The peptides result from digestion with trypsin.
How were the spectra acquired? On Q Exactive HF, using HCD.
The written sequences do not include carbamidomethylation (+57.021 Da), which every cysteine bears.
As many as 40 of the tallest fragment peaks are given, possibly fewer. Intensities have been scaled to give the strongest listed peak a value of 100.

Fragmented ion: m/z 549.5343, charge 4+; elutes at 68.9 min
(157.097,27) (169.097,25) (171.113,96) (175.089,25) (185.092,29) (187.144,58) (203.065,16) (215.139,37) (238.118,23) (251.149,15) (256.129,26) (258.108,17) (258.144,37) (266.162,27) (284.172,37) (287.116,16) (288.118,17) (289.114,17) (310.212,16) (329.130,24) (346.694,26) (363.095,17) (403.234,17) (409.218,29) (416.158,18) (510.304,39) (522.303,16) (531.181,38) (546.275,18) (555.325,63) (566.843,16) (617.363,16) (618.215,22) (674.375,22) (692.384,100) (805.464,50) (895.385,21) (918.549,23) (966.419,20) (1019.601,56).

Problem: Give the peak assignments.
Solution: 692.384 y6; 171.113 b2; 555.325 y5; 187.144 internal-TL-CO; 1019.601 y9; 805.464 y7; 510.304 y9++; 531.181 internal-PACSD; 215.139 internal-TL; 284.172 y2; 258.144 b3; 409.218 internal-IHSA; 185.092 internal-SP; 157.097 internal-SP-CO; 266.162 y2-H2O; 346.694 y6++; 256.129 internal-SPA; 169.097 internal-PA; 238.118 internal-SPA-H2O; 918.549 y8; 618.215 internal-PACSDS; 674.375 y6-H2O; 416.158 internal-SPAC; 363.095 internal-CSD; 403.234 y7++; 617.363 y11++; 566.843 y10++; 203.065 internal-SD; 251.149 internal-IH

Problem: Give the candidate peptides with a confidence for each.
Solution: GLSPACSDSSTLTLIHSALHK (99%)

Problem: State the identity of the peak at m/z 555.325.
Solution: m/z 555.325: y5, the last 5 residues (SALHK), charge 1+.

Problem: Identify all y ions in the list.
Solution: y2, y5, y6, y7, y8, y9, y10 and y11.